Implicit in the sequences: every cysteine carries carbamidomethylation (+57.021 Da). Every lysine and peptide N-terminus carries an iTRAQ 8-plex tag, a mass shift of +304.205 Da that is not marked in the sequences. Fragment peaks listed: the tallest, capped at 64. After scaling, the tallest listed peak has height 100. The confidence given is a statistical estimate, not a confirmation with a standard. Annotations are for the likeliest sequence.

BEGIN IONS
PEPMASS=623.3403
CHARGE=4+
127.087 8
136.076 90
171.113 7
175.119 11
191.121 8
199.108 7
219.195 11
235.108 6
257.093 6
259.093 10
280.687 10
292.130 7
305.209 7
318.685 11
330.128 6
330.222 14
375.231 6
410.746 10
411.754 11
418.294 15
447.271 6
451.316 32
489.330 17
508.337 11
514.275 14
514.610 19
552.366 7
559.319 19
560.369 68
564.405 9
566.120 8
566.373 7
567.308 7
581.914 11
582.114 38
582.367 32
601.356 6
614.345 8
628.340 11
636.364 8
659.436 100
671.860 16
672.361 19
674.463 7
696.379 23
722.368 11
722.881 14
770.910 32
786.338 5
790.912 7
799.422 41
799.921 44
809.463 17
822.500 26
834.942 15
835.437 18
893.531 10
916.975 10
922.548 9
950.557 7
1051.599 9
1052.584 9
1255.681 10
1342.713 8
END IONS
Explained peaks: [(175.12, "y1 +R"), (559.32, "y5"), (696.38, "y6 +H"), (809.46, "y7 +I"), (922.55, "y8 +I"), (1051.60, "y9 +E"), (1255.68, "y11 +GF"), (628.34, "y11^2+"), (1342.71, "y12 +S"), (671.86, "y12^2+"), (770.91, "y14^2+ +PT"), (514.28, "y14^3+"), (799.42, "y15^2+ +G"), (834.94, "y16^2+ +A"), (418.29, "b1 +L"), (489.33, "b2 +A"), (560.37, "b3 +A"), (659.44, "b4 +V"), (822.50, "b5 +Y"), (893.53, "b6 +A"), (950.56, "b7 +G"), (790.91, "y15-NH3^2+"), (171.11, "internal AV"), (199.11, "internal PT"), (235.11, "internal YA"), (292.13, "internal YAG"), (136.08, "Y immonium"), (514.61, "y14^3+ isotope"), (672.36, "y12^2+ isotope"), (799.92, "y15^2+ isotope"), (835.44, "y16^2+ isotope")]
ID: LAAVYAGPTSGFEIIHGLVDR
Conf.: 90%
Modifications: only the fixed ones; Molecular formula: C107[13C]7H180N29[15N]O32; Error: -10.6 ppm; Matched intensity: 66%; Bonds covered: 15 of 20; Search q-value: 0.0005; Protein: phenylalanine--tRNA ligase (PHATRDRAFT_27709, B7G0G3); Protein positions: 519-539; Protein's organism: Phaeodactylum tricornutum; Measured neutral mass: 2489.332 Da; Order not shown by the fragments: P8-T9, G11-F12, G17-D20

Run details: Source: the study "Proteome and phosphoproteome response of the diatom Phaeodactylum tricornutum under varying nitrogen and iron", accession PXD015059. Origin (species): Phaeodactylum tricornutum. Sample details: material: cells. The digest was prepared with trypsin. Instrument | LTQ Orbitrap Velos.